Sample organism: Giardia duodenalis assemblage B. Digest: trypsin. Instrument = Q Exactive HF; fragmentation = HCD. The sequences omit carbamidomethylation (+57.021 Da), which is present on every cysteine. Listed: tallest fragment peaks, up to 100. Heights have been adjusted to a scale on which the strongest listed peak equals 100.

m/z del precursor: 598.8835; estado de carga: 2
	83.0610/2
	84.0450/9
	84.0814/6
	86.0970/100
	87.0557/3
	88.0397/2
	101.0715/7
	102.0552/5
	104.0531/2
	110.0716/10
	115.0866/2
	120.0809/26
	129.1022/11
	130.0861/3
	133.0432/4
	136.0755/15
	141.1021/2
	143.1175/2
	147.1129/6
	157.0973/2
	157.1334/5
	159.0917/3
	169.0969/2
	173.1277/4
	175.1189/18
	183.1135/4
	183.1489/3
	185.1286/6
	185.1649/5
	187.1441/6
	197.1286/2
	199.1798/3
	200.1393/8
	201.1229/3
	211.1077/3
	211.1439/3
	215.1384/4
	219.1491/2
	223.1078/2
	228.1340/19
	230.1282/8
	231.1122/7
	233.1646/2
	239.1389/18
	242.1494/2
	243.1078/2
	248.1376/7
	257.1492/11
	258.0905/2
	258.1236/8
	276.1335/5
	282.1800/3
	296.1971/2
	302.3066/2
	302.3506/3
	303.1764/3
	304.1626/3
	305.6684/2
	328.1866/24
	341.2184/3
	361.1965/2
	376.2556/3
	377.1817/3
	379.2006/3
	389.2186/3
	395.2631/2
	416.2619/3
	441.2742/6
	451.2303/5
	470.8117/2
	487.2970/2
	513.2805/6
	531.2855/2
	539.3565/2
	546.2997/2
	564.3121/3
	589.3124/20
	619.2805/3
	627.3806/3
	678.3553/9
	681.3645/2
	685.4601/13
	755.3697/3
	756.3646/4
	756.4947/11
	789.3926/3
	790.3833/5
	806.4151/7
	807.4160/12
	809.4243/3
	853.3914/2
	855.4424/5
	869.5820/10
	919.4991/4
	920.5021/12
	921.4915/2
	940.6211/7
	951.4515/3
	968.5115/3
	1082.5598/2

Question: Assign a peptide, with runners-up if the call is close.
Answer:
* [+42.0106]-TIALAPLVTKK (0.99)

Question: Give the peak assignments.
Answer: 147.1129 = y1 | 376.2556 = y3 | 685.4601 = y6 | 756.4947 = y7 | 869.5820 = y8 | 940.6211 = y9 | 470.8117 = y9++ | 257.1492 = b2 | 328.1866 = b3 | 441.2742 = b4 | 129.1022 = y1-H2O | 130.0861 = y1-NH3 | 239.1389 = b2-H2O | 282.1800 = int. LAP | 395.2631 = int. LAPL | 539.3565 = int. PLVTK | 84.0814 = K-NH3 immonium | 86.0970 = L/I immonium